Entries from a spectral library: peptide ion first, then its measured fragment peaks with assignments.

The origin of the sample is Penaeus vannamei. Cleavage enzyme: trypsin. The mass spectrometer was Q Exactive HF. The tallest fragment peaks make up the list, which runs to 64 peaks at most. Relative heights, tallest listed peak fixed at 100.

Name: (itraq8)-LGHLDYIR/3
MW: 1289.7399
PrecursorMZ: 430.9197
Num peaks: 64
110.071 100 imm(H)
130.065 6
132.080 4
136.075 9 imm(Y)
141.093 4
143.099 7
145.099 12
149.044 6
153.108 31
156.076 5
156.101 4
157.096 13
158.079 7
158.094 6 y1-NH3
159.091 26
160.087 10
162.094 4
163.097 10
163.111 6
167.055 7
175.120 20 y1
183.076 4
187.086 5
201.182 6
203.182 4
207.640 6
219.192 5
221.637 37
234.123 8
244.128 9
245.091 6
257.157 5
258.123 5
261.123 5
262.118 33
275.170 5
292.692 7
302.114 5
305.208 12 cleaved tag
306.690 5 b3^2
319.139 16
342.017 5
343.015 5
344.171 5
357.177 7
359.028 13
360.028 34
361.025 28
361.197 22
414.273 6
418.292 11 b1
420.745 6 b5^2
442.267 13
451.254 9
451.330 7
475.314 24 b2
490.240 8
513.305 8
566.291 14 y4
589.307 13
679.375 15 y5
775.387 10
846.425 6
847.425 6
Confidence: very high

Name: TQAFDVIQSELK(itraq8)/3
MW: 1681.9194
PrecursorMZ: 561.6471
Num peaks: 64
101.071 20 imm(Q)
102.055 14 imm(E)
143.099 7
145.098 8
145.110 7
154.049 3
171.075 5
175.119 3
181.061 4
187.107 4 int(DV-CO)
189.087 7 int(SE-CO)
191.118 3 int(AF-CO)
195.077 10
197.129 4
198.087 17 int(QS-H2O)
199.071 7 int(SE-H2O)
200.102 4 int(QA)
201.183 32
212.102 5 b2-H2O
215.101 4 int(DV)
216.098 6 int(QS)
217.081 13 int(SE)
219.113 3 int(AF)
219.194 31
230.113 38 b2
233.132 5
242.149 10 int(IQ)
263.102 6 int(FD)
282.702 6 y2^2
283.139 3 b3-H2O
301.151 17 b3
305.209 7 cleaved tag
311.170 5
327.128 7
334.139 21 int(AFD)
346.214 3
362.171 7 int(FDV)
405.215 8
433.206 11 int(AFDV)
440.213 3
445.172 5
445.762 8 y5-H2O^2
448.216 4 b4
450.314 6
451.316 100 y1
462.197 4 int(QAFD)
515.245 9
544.252 4
545.236 10 b5-H2O
546.224 4 b5-NH3
564.400 54 y2
617.296 5
627.279 4
634.317 6 a6
644.300 15 b6-H2O
645.293 11 b6-NH3
662.313 30 b6
675.432 4 y3-H2O
693.445 9 y3
757.390 4 b7-H2O
775.397 5 b7
780.476 28 y4
891.509 8 y5-NH3
908.531 5 y5
Confidence: very high

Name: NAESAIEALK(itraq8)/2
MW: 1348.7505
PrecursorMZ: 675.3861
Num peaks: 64
102.055 24 imm(E)
110.071 61
136.076 20
139.087 14
141.093 22
143.101 33
143.110 19
145.099 64
145.110 22
147.110 23
157.096 23
158.080 18
158.093 30 a2
159.091 15
159.104 13
160.087 38
161.111 21
163.098 13
163.111 57
169.061 14 b2-NH3
175.119 66
183.149 17
186.087 50 b2
187.126 16
189.126 43
199.071 11
201.181 100
203.183 25
205.190 17
217.082 12
219.192 88
221.194 22
253.079 19
305.208 32
315.128 31 b3
323.217 14
326.146 12
434.252 100
440.276 18
451.315 83 y1
451.738 51
455.186 15 b5-H2O
497.273 56
499.271 15
500.275 15
547.337 68
551.276 20
558.785 46
564.382 35
635.438 22 y3
647.400 23
668.356 14
680.815 22
738.331 14
746.475 14 y4-H2O
764.482 36 y4
788.858 17
862.385 29
877.560 24 y5
912.438 23
934.429 12
943.444 17
1017.493 13
1035.640 12 y7
Confidence: very high